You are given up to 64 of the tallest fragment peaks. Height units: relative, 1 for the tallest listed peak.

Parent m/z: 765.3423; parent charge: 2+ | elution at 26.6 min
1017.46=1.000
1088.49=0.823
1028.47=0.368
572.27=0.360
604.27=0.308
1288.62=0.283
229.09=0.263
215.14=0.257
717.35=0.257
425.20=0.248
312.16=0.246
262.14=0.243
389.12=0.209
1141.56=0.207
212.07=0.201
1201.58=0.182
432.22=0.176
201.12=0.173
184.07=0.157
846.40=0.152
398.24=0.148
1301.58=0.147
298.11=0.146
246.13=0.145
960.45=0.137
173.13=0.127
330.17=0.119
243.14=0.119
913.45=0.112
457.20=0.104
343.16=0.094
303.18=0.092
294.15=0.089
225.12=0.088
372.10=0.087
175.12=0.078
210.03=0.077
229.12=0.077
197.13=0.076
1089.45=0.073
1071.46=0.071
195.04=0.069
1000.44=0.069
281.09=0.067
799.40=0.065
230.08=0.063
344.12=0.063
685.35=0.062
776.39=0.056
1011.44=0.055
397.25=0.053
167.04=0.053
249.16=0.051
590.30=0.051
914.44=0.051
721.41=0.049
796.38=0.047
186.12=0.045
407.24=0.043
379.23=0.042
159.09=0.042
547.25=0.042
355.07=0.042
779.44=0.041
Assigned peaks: 1028.47 y8+, 572.27 y4+, 229.09 b2+, 425.20 y3+, 262.14 y2+, 389.12 b3+, 1141.56 y9+, 212.07 b2-NH3+, 1301.58 y10+, 913.45 y7+, 457.20 IDNN internal, 343.16 IDN internal, 372.10 b3-NH3+, 799.40 y6+, 344.12 DNN internal, 685.35 y5+, 1011.44 y8-NH3+
Possible sequences:
1) NNC(+57.02)IDNNIFYDK	firm
Modified residues: carbamidomethylation on C3
Precursor mass error: +5.5 ppm
Backbone bonds with an ion: 9 of 11
Observed mass: 1528.670 Da
Residues the ladder does not order: D11-K12
Another precursor seems to contribute: ELSLAGNELGDEGAR, 2+, precursor 765.88. Ions: 175.12 y1+, 243.14 b2+, 303.18 y3+, 330.17 b3+, 432.22 y4+, 604.27 y6+, 717.35 y7+, 846.40 y8+, 1017.46 y10+, 1088.49 y11+, 1201.58 y12+, 1288.62 y13+

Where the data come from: Digestion was done with trypsin. The peptide ions were fragmented by HCD.